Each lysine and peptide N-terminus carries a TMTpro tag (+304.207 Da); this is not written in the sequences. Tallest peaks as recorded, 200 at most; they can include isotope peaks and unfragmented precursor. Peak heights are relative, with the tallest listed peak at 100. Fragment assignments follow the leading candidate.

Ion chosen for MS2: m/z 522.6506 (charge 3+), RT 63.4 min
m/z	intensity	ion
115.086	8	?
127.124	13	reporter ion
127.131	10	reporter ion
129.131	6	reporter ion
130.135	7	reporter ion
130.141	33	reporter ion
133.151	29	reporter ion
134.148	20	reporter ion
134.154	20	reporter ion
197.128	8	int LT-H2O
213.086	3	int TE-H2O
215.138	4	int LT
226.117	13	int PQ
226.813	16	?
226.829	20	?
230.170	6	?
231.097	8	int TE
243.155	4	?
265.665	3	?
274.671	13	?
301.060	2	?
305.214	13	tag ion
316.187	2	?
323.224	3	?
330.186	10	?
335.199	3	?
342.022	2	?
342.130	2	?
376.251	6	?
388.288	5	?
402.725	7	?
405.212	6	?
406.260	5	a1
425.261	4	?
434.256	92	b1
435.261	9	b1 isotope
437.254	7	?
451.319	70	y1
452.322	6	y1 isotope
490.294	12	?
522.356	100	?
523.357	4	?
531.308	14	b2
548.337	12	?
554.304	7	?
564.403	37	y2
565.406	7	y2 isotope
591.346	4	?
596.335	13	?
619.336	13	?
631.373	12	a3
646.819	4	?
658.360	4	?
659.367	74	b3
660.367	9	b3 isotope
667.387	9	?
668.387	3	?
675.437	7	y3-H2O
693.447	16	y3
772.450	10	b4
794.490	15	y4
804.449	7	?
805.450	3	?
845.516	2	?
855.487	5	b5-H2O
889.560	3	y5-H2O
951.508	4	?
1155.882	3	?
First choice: EPQLTELK, 99%
PTMs: only the fixed ones | Elemental formula: C58[13C]14H122N12[15N]4O21 | Calculated monoisotopic mass: 1564.9322 Da | Explained intensity: 64% | Precursor neutral mass: 1564.930 Da | Residues whose order the peaks leave open: none
Further peaks fit a co-eluting peptide: ANELM[+15.9949]EEFHIEHLR (4+), giving y3 425.261, b2 490.294, y4 554.304, b3 619.336, y5 667.387, y6 804.449, y7 951.508

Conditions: Digestion was done with trypsin. Instrument | Orbitrap Fusion Lumos.